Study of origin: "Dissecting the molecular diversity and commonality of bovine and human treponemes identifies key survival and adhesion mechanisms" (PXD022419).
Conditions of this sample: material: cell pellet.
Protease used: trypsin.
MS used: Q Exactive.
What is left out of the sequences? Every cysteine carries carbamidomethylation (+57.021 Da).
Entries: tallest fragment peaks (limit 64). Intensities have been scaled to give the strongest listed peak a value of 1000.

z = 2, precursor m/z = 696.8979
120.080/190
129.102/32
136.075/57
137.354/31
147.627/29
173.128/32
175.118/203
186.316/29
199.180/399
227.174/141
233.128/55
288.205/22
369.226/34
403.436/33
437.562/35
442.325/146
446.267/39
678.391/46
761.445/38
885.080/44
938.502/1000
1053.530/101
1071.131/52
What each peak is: [(175.12, "y1"), (678.39, "y6"), (938.50, "y8"), (1053.53, "y9"), (227.17, "b2"), (199.18, "a2"), (120.08, "immonium F"), (136.08, "immonium Y")]
Peptide: IILDPYTAAIFR
P(correct): 0.90
Precursor error: -0.0 ppm; Cleavages seen: 5 of 11; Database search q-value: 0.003; Source protein: Pullulanase, extracellular (HMPREF9195_02130, A0AA87NNI1)